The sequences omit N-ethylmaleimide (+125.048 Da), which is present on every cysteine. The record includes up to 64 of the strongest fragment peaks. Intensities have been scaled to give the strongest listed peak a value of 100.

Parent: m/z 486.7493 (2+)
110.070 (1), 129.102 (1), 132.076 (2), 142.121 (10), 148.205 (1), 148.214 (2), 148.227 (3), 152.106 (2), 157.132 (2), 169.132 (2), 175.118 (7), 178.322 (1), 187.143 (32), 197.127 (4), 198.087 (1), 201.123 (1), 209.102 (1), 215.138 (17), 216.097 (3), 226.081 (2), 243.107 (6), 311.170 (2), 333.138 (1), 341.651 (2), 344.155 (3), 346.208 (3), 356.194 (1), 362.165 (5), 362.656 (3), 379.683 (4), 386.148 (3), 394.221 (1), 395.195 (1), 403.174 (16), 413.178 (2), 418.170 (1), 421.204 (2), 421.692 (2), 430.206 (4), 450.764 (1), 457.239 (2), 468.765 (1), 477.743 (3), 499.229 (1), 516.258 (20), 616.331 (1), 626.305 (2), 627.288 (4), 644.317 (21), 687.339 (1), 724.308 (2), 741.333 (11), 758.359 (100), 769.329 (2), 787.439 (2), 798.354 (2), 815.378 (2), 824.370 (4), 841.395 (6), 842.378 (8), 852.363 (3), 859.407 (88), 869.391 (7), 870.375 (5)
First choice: ITNQICR
Conf.: 0.99
Mods: only the fixed ones; Elemental formula: C40H69N13O13S; Calculated monoisotopic mass: 971.4859 Da; Error: -1.9 ppm; Share of listed intensity explained: 82%; Order not fixed by the main ion series: none
Annotated peaks:
y1	175.118
y2	403.174
y3	516.258
y4	644.317
y5	758.359
y5^2	379.683
y6	859.407
y6^2	430.206
b2	215.138
b4	457.239
y2-NH3	386.148
y3-NH3	499.229
y4-H2O	626.305
y4-NH3	627.288
y5-NH3	741.333
y6-H2O	841.395
y6-NH3	842.378
y6-H2O^2	421.204
y6-NH3^2	421.692
b2-H2O	197.127
b3-H2O	311.170
a2	187.143
precursor-H2O^2	477.743
internal TN-H2O	198.087
internal TN	216.097
internal NQ	243.107
internal TNQ	344.155
internal NQI	356.194

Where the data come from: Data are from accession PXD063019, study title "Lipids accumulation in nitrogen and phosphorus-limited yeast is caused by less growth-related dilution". Species in the dataset: Yarrowia lipolytica and Rhodotorula toruloides. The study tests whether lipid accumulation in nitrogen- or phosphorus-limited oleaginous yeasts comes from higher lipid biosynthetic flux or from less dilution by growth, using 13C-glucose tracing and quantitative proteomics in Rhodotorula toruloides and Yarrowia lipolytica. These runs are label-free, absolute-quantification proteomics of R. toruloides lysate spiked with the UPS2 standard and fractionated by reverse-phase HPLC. Sample conditions: strain: IFO0880; material: cells; method: label-free data-dependent acquisition, Orbitrap Fusion Lumos. Protein cleavage by trypsin. The technique used to fragment the peptides was HCD.